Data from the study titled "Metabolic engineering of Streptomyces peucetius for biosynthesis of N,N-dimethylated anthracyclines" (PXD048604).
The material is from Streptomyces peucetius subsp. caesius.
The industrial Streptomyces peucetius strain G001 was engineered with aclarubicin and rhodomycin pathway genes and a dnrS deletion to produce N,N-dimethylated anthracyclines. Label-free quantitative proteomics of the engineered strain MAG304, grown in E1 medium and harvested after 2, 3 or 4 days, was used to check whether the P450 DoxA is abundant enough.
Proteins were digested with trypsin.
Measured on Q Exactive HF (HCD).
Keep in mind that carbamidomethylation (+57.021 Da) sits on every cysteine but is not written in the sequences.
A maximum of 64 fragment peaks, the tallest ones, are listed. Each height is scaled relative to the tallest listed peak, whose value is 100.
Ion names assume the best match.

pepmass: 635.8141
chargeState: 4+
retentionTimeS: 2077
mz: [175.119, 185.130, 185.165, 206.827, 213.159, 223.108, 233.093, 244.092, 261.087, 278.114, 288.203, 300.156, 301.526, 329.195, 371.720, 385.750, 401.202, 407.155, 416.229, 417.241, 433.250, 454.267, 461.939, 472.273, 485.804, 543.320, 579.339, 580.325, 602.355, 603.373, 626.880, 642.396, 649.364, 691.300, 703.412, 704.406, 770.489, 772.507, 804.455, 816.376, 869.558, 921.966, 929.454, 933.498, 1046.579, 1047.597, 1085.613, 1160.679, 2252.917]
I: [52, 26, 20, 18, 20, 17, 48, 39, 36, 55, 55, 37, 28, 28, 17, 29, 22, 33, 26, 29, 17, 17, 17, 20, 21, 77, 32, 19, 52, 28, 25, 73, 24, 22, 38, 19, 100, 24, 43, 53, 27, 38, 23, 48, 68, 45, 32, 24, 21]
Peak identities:
- 175.12: y1
- 288.20: y2
- 417.24: y3
- 602.36: y5
- 703.41: y6
- 804.46: y7
- 933.50: y8
- 1046.58: y9
- 921.97: y16 2+
- 278.11: b2
- 407.16: b3
- 691.30: b11 2+
- 261.09: b2-NH3
Match: YNEYKSQDSEHLLETTGKELR
Estimated probability: 99%
Elemental formula: C109H170N30O40 | Share of listed intensity explained: 34% | Observed mass: 2539.227 Da